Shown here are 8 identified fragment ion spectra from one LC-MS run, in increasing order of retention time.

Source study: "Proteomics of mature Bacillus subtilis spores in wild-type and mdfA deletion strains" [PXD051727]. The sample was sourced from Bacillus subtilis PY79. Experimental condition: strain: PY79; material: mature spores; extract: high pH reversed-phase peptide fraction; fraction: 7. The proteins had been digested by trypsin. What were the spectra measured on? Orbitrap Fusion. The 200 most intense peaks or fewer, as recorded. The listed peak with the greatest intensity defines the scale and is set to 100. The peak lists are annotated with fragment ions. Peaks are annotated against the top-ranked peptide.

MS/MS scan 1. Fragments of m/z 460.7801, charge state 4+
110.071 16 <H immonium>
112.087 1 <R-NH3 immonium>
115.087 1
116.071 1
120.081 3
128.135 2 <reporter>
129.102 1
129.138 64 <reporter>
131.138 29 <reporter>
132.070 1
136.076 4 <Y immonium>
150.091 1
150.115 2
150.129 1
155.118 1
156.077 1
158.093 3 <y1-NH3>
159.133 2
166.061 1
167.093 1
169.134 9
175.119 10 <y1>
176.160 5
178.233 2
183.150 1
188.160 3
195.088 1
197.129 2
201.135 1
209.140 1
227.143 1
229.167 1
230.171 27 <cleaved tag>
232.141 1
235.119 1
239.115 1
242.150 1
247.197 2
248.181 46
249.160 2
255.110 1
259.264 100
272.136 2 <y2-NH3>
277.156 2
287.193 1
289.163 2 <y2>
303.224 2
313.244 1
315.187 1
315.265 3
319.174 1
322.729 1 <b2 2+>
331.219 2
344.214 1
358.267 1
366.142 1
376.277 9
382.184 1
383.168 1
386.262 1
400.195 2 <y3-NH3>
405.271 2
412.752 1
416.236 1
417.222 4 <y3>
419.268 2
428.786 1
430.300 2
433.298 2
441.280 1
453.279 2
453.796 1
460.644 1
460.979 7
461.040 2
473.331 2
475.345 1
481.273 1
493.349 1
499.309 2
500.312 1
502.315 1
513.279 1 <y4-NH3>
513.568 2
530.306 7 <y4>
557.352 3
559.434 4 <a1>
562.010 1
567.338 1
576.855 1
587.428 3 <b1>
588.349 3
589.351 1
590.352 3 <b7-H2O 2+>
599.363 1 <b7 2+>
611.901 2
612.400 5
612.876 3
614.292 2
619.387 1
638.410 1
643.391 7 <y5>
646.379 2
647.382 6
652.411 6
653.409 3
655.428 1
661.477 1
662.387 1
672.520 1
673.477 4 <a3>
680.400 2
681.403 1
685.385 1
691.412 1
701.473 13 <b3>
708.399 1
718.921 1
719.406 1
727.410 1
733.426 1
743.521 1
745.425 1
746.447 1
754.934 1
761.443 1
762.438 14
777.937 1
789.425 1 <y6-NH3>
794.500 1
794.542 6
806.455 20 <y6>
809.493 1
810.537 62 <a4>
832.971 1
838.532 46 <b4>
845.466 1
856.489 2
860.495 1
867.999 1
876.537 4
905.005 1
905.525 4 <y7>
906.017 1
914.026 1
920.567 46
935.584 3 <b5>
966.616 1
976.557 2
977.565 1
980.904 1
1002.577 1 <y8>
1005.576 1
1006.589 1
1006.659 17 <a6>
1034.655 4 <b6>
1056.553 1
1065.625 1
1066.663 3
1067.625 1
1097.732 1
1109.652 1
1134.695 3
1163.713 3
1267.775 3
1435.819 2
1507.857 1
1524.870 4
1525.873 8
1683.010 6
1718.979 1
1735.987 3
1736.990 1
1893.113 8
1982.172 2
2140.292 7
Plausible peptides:
1. (+229.16)-K(+229.16)GGHPVYLIQNR, 99%
Mods: a TMT 6/10/11-plex tag on the N-terminus and a TMT 6/10/11-plex tag on K1 | Neutral mass: 1839.091 Da

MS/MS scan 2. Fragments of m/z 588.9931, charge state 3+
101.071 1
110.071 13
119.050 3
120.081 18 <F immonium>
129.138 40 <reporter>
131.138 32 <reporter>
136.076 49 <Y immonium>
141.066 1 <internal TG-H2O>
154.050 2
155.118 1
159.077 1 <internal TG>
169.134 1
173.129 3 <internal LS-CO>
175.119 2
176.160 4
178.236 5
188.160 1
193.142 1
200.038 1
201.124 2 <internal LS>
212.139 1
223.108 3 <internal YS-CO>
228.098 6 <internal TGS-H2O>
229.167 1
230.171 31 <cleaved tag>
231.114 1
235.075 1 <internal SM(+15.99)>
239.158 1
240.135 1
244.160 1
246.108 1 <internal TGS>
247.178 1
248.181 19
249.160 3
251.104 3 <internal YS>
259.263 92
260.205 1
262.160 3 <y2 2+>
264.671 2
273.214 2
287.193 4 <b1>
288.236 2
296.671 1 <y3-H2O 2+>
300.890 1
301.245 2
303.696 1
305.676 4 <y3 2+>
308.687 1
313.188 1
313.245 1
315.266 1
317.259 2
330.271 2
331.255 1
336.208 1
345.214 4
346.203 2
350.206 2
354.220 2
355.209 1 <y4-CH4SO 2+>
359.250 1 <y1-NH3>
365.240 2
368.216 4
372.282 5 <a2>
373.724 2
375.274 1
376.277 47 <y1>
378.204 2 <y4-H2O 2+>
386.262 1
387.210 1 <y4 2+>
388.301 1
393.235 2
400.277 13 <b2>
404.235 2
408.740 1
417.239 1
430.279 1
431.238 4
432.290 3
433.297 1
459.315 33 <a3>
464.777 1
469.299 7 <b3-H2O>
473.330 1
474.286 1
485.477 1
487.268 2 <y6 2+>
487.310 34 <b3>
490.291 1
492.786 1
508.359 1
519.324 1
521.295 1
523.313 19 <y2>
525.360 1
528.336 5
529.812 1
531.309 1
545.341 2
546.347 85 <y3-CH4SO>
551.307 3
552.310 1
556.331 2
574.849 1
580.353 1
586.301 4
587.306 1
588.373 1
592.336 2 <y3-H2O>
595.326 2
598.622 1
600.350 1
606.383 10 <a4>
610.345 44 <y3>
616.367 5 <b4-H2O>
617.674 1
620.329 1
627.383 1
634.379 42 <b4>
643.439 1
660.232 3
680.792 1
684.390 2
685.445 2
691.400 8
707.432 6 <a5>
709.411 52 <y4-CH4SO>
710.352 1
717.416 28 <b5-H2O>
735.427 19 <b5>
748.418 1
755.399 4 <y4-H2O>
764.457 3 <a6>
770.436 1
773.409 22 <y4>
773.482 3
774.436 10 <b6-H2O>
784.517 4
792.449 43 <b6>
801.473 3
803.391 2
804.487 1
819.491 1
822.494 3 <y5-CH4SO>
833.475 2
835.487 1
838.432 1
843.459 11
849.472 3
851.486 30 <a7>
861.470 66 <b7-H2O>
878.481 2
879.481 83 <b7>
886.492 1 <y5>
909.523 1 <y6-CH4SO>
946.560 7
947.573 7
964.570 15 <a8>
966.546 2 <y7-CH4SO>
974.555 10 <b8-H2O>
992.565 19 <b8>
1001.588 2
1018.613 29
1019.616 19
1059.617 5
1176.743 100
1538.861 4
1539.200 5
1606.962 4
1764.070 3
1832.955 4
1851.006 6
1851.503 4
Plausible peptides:
1. (+229.16)-GLSFTGSLYSM(+15.99)K(+229.16), 99%
Mods: a TMT 6/10/11-plex tag on the N-terminus, oxidation on M11 and a TMT 6/10/11-plex tag on K12 | Neutral mass: 1763.957 Da

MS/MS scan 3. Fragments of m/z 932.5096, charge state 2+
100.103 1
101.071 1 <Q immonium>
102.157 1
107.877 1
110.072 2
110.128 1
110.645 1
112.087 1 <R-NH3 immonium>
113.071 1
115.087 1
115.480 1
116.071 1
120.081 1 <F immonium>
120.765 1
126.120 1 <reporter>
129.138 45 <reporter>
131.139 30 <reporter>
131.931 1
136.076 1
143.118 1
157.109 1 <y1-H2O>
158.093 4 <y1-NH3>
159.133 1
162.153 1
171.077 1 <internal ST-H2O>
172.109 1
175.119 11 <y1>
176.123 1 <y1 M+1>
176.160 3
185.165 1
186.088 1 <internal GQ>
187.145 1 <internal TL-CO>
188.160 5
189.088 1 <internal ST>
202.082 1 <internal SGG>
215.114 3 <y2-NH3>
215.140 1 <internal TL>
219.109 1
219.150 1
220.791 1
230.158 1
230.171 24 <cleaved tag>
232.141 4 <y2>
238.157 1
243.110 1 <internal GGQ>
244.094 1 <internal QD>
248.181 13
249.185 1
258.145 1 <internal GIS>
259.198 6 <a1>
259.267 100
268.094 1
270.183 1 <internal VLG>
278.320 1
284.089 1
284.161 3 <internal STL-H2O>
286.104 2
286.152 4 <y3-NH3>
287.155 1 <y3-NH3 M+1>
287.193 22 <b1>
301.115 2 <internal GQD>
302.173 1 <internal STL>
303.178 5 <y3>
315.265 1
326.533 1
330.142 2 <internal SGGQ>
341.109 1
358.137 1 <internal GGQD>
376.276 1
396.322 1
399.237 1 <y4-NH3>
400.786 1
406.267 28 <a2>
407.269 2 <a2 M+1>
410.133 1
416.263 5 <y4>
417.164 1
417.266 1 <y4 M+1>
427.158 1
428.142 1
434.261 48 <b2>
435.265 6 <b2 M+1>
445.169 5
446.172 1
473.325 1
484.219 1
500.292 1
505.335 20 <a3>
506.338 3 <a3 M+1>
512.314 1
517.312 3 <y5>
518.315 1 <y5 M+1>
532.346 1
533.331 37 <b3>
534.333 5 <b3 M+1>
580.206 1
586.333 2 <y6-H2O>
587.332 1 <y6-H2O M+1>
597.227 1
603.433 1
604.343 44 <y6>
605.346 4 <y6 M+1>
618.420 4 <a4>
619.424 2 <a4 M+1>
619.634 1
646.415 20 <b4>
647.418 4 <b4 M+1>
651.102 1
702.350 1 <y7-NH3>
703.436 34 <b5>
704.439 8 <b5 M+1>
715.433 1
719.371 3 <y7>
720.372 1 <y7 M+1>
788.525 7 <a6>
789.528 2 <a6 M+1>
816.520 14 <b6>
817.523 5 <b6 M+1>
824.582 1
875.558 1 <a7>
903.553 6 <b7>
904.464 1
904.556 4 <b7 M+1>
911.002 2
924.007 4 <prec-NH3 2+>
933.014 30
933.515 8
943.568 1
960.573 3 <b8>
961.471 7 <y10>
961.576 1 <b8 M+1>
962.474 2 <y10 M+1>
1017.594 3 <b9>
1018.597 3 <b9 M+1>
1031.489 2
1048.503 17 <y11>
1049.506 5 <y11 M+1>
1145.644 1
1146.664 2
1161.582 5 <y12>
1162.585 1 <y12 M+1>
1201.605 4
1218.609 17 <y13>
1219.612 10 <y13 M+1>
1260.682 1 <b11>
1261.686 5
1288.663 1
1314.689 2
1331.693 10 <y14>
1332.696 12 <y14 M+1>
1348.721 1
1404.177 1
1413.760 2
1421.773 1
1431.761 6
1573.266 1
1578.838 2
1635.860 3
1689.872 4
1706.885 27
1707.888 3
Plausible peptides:
1. (+229.16)-GFVLGISGGQDSTLAGR, 99%
Mods: a TMT 6/10/11-plex tag on the N-terminus | Neutral mass: 1863.005 Da

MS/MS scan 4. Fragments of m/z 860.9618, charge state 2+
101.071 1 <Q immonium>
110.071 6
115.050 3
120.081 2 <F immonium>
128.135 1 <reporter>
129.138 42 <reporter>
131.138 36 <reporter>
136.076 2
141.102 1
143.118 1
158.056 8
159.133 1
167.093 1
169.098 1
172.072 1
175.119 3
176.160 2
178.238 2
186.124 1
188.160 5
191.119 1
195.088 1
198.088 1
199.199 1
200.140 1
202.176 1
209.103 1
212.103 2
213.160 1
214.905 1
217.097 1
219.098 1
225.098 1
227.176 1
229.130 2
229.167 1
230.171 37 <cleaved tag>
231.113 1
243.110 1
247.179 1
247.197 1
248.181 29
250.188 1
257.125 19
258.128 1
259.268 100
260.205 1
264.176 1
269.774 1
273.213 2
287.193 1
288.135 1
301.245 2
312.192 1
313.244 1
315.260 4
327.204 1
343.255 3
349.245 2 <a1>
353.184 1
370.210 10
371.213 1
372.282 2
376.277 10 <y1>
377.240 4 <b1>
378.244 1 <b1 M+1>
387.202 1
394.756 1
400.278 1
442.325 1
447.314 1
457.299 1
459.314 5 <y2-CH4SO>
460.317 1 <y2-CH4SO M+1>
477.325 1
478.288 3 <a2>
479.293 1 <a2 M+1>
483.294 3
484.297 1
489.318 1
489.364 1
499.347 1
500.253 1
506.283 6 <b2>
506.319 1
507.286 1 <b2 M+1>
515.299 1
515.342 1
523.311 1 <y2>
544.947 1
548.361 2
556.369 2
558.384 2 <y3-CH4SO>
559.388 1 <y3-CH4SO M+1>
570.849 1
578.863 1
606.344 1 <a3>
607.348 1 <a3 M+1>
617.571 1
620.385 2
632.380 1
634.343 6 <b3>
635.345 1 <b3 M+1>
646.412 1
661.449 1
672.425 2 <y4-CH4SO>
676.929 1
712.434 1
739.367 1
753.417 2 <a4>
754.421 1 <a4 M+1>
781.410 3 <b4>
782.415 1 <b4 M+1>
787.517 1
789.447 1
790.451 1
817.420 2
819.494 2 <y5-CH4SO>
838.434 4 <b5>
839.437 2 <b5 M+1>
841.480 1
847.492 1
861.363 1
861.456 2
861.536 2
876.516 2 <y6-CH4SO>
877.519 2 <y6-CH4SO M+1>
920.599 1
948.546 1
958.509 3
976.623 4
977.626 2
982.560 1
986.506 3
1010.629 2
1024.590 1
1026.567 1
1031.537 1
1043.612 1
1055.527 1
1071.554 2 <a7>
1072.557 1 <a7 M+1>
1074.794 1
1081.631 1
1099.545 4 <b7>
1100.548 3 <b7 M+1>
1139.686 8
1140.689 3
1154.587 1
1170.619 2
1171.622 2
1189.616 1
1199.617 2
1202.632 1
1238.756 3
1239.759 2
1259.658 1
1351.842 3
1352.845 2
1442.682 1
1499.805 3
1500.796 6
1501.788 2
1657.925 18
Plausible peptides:
1. (+229.16)-FEQFGFNVM(+15.99)K(+229.16), 90%
Mods: a TMT 6/10/11-plex tag on the N-terminus, oxidation on M9 and a TMT 6/10/11-plex tag on K10 | Neutral mass: 1719.909 Da

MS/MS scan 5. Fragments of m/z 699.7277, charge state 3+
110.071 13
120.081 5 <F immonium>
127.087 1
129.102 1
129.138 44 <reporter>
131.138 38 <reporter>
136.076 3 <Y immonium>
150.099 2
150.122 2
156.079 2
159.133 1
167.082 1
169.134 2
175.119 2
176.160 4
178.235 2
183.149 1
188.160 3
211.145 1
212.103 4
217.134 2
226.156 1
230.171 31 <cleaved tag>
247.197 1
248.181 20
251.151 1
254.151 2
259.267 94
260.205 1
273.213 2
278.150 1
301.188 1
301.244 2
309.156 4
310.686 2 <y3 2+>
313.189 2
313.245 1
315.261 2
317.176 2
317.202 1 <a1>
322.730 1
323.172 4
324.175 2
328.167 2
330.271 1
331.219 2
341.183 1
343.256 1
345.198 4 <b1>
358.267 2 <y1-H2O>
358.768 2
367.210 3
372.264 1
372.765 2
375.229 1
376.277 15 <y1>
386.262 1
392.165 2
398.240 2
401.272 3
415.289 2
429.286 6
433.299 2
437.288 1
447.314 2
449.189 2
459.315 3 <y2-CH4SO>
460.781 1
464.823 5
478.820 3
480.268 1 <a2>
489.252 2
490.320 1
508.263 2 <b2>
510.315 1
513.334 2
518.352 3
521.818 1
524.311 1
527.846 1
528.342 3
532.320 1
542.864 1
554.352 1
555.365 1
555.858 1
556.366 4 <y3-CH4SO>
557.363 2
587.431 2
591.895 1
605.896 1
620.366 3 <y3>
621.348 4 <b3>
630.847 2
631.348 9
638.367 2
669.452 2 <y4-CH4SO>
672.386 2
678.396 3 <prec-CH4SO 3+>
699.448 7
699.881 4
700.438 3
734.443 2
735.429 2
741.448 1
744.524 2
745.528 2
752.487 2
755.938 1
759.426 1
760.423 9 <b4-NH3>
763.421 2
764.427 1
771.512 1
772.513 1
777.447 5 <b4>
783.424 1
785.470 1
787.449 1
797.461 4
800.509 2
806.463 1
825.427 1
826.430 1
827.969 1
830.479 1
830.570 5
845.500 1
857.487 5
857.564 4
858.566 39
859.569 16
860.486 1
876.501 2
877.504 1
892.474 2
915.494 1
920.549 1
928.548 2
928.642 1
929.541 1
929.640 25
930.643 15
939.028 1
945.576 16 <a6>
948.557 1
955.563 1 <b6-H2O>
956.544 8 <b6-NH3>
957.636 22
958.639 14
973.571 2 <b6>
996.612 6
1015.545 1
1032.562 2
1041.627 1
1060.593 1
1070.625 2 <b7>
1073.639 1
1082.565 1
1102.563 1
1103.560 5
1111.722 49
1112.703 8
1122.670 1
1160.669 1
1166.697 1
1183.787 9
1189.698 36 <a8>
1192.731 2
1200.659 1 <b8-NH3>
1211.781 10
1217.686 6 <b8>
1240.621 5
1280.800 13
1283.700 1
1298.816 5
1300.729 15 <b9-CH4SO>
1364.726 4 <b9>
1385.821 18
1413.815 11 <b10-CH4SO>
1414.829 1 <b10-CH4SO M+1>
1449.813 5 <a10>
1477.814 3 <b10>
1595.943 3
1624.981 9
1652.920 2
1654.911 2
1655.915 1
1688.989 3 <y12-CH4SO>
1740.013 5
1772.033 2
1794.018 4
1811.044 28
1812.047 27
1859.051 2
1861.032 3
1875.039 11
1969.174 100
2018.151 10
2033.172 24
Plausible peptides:
1. (+229.16)-DYLRPVPFM(+15.99)LPM(+15.99)K(+229.16), 90%
Mods: a TMT 6/10/11-plex tag on the N-terminus, oxidation on M9, oxidation on M12 and a TMT 6/10/11-plex tag on K13 | Neutral mass: 2096.161 Da

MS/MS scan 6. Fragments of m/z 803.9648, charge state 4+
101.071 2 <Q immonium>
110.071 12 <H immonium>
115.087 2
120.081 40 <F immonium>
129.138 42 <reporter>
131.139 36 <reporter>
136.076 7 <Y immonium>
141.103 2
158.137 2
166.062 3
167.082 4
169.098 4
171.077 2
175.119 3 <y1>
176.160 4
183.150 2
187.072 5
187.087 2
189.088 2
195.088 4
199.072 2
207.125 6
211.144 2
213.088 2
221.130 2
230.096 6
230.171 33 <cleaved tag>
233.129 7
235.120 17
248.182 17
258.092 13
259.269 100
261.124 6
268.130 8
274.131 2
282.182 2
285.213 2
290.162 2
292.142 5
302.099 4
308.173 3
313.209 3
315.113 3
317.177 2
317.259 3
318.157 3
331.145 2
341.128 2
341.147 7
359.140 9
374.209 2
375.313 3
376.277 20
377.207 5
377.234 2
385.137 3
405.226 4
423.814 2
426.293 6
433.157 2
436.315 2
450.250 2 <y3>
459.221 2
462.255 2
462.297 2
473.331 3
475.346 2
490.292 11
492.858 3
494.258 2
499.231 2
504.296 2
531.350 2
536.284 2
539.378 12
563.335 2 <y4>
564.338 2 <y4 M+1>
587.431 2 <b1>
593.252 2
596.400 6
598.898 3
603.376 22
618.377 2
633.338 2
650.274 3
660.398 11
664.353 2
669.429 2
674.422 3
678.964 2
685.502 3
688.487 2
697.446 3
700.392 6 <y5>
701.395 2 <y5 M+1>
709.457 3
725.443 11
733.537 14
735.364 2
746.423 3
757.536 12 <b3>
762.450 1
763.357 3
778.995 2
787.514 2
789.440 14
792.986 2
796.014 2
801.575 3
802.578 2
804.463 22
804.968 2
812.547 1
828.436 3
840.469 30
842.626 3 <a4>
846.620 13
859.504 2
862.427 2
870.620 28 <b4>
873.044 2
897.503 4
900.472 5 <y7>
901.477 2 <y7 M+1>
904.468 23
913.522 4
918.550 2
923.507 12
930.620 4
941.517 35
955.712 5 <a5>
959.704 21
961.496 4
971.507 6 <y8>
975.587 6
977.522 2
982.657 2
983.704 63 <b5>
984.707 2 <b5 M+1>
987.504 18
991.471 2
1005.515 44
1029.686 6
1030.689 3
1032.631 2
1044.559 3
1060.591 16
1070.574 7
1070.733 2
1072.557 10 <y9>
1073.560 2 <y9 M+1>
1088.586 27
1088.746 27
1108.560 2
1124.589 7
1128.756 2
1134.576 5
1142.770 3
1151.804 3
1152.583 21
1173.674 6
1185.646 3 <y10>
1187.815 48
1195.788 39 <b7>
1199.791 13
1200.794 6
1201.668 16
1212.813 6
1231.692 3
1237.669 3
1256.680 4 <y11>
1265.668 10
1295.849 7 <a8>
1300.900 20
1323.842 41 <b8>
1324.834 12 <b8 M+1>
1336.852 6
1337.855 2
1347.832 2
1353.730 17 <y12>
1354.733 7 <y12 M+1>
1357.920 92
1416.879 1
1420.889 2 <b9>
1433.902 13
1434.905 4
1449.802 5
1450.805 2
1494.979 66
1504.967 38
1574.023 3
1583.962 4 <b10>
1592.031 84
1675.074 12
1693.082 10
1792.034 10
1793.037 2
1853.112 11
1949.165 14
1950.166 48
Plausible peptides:
1. (+229.16)-K(+229.16)VALIPDQPYLYPALTAAEHIQFR, 99%
Mods: a TMT 6/10/11-plex tag on the N-terminus and a TMT 6/10/11-plex tag on K1 | Neutral mass: 3211.830 Da

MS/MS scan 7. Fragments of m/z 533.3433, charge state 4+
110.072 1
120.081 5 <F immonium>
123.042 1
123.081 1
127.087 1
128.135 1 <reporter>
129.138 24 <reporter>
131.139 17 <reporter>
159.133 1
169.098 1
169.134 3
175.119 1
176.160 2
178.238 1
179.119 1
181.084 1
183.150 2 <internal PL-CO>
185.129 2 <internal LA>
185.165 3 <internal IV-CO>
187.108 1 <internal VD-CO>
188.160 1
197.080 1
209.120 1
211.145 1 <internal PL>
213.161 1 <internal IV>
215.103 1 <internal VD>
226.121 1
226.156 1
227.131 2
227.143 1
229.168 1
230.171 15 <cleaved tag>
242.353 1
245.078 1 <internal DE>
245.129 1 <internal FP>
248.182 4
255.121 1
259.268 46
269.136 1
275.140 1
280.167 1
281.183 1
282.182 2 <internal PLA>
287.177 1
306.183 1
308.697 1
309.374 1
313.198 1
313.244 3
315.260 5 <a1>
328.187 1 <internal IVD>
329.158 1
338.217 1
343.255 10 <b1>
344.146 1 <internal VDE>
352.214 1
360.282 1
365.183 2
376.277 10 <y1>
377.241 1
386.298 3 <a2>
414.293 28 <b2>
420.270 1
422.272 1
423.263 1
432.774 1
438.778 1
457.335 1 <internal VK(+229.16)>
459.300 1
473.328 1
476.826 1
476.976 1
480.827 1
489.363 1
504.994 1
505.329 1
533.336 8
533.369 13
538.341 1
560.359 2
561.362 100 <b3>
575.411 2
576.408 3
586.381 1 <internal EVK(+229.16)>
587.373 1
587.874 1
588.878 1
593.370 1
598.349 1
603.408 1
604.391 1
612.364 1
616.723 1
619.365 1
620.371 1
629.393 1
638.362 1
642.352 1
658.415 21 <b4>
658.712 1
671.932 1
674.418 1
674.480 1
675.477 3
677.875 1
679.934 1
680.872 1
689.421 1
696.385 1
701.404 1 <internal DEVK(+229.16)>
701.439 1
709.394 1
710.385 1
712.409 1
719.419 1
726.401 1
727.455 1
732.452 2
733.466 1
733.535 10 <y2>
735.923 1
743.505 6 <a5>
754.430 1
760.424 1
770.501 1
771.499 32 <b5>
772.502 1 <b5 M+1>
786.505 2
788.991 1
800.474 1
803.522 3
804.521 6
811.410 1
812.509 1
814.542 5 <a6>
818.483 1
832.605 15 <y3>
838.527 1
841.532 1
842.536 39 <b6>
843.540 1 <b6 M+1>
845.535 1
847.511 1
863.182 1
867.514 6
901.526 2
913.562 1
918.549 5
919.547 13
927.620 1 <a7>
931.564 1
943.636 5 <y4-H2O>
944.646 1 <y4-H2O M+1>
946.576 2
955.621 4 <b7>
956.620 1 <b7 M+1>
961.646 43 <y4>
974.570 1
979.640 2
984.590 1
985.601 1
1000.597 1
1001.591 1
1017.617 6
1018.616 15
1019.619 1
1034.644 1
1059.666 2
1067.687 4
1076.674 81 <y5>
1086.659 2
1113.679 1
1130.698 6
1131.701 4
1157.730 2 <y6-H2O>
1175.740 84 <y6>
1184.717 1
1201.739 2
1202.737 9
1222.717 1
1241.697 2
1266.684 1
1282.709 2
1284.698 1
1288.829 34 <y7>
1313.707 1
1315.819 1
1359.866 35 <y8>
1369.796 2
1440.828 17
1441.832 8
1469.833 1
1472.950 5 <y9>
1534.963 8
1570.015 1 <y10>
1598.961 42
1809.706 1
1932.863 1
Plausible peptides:
1. (+229.16)-LAFPLAIVDEVK(+229.16)K(+229.16), 99%
Mods: a TMT 6/10/11-plex tag on the N-terminus, a TMT 6/10/11-plex tag on K12 and a TMT 6/10/11-plex tag on K13 | Neutral mass: 2129.344 Da

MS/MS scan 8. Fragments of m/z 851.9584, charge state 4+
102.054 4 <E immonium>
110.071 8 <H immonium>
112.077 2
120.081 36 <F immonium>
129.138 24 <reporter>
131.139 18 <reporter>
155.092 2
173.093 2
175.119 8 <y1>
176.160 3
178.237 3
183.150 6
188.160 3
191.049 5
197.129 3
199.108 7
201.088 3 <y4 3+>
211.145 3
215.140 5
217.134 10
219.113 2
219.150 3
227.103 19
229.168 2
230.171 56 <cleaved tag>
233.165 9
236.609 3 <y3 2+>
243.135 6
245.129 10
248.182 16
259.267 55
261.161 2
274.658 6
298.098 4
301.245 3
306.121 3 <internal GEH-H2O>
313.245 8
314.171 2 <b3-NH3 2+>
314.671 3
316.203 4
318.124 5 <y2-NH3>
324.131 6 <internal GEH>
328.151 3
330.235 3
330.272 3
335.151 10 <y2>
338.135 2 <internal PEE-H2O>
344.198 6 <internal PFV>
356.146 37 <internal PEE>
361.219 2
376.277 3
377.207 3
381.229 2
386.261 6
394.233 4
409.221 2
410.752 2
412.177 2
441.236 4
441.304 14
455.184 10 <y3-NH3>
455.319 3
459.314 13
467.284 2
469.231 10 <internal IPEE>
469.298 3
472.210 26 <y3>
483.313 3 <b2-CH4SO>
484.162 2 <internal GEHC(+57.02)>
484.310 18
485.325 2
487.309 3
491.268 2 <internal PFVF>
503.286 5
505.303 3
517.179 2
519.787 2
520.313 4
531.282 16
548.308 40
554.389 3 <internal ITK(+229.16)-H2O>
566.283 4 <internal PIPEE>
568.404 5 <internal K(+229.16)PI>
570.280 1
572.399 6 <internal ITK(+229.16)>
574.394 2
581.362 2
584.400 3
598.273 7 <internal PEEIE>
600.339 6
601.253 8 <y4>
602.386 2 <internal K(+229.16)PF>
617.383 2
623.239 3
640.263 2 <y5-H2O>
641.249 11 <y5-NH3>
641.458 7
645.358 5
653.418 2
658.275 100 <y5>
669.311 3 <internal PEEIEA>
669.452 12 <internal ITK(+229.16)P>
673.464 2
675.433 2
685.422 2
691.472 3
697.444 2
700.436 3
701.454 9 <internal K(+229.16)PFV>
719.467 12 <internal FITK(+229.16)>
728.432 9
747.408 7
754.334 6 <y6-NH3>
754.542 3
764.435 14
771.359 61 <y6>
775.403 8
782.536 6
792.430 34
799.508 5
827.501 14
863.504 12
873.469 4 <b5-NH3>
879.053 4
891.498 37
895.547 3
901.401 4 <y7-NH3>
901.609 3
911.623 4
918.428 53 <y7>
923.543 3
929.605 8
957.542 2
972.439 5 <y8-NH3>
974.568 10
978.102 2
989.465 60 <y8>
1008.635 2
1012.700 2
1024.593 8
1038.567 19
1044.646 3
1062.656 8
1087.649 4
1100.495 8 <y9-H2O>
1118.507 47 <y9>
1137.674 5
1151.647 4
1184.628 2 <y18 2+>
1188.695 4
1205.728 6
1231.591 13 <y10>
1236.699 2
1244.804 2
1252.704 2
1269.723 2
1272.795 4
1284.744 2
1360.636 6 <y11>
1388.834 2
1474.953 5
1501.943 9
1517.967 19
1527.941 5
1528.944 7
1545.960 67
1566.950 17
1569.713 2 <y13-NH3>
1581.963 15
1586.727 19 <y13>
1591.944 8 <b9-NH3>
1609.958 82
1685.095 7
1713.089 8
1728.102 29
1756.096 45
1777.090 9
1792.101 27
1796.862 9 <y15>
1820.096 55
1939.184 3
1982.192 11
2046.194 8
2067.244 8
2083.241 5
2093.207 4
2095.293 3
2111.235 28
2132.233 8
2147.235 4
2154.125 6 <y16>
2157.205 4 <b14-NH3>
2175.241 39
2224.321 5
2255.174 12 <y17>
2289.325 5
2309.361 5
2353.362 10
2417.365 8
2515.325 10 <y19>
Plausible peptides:
1. (+42.01)-M(+15.99)K(+229.16)PFVFITK(+229.16)PIPEEIEAFIGEHC(+57.02)R, 99%
Mods: acetylation on the N-terminus, oxidation on M1, a TMT 6/10/11-plex tag on K2, a TMT 6/10/11-plex tag on K9 and carbamidomethylation on C23 | Neutral mass: 3403.804 Da